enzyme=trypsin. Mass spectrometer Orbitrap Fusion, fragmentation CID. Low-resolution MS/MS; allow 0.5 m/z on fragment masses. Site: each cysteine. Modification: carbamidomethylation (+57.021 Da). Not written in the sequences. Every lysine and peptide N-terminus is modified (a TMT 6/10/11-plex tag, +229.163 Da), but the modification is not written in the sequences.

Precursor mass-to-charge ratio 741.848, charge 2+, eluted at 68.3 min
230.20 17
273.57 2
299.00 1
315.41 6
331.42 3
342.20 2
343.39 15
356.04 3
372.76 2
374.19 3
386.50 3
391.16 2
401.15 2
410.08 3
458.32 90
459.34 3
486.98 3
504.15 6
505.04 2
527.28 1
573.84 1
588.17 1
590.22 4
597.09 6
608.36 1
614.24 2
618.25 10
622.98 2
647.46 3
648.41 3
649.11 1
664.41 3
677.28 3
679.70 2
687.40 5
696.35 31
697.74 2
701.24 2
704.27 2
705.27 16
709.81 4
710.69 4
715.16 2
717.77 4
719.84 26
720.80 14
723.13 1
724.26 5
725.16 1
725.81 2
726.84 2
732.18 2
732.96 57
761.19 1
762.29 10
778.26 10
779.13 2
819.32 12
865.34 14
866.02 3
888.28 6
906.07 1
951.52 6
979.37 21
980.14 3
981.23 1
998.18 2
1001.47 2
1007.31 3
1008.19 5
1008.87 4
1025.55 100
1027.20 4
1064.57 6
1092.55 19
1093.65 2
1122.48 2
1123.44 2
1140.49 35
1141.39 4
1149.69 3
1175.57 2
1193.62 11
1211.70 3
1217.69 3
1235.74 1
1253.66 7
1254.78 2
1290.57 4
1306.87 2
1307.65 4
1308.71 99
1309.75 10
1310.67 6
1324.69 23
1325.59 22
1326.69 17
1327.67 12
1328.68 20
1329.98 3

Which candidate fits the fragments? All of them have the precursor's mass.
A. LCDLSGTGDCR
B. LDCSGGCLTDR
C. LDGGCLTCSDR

LDCSGGCLTDR, labeled B. Matched b and y ions by option: 7 for A, 17 for B and 7 for C.

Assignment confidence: 0.99
Ion assignments: [(1025.55, "y9"), (1308.71, "b10"), (458.32, "b2"), (732.96, "parent-H2O^2+"), (1140.49, "y10"), (979.37, "b7"), (1092.55, "b8"), (705.27, "b4"), (343.39, "b1"), (865.34, "y8"), (819.32, "b6"), (1193.62, "b9"), (778.26, "y7"), (618.25, "b3"), (762.29, "b5"), (1309.75, "b10 13C"), (687.40, "b4-H2O"), (1141.39, "y10 13C"), (1290.57, "b10-H2O"), (590.22, "a3"), (664.41, "y5"), (459.34, "b2 13C"), (677.28, "a4"), (1007.31, "y9-H2O"), (374.19, "y3-NH3"), (1175.57, "b9-H2O"), (704.27, "y6-NH3"), (1093.65, "b8 13C"), (391.16, "y3"), (779.13, "y7 13C")]